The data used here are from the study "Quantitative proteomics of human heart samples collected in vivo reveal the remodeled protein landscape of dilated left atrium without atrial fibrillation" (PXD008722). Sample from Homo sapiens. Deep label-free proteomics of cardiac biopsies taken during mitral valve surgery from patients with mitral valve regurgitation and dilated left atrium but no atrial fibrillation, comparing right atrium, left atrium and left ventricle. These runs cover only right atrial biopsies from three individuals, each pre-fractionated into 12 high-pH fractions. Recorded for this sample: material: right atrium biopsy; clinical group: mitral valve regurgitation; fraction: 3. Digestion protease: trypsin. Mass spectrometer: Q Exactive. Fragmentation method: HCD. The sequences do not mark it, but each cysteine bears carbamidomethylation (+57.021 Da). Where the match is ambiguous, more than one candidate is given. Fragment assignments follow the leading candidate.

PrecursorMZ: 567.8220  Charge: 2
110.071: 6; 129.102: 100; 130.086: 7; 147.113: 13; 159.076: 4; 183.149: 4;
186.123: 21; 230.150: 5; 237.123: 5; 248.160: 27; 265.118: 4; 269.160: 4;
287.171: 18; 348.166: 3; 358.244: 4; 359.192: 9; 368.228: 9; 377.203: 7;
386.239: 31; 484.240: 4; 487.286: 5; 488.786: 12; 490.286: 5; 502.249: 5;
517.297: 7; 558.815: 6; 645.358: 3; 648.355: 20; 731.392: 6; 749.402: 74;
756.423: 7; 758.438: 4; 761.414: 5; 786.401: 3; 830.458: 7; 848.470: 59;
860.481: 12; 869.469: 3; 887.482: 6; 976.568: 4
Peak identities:
  147.113 y1
  248.160 y2
  377.203 y3
  490.286 y4
  648.355 y6
  749.402 y7
  848.470 y8
  976.568 y9
  488.786 y9 2+
  517.297 y10 2+
  159.076 b2
  287.171 b3
  386.239 b4
  487.286 b5
  645.358 b7
  758.438 b8
  887.482 b9
  129.102 y1-H2O
  130.086 y1-NH3
  230.150 y2-H2O
  359.192 y3-H2O
  731.392 y7-H2O
  830.458 y8-H2O
  269.160 b3-H2O
  368.228 b4-H2O
  869.469 b9-H2O
  358.244 a4
  558.815 p-H2O 2+
  186.123 int. GK
Assignment: TGKVTGTLETK - 99%
PTMs: none | Theoretical neutral mass: 1133.6292 Da | Matched intensity: 89% | Bonds covered: 9 of 10 | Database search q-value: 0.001 | Protein: Non-selective voltage-gated ion channel VDAC2 (VDAC2, P45880) | Position in protein: 62-72 | Neutral mass: 1133.629 Da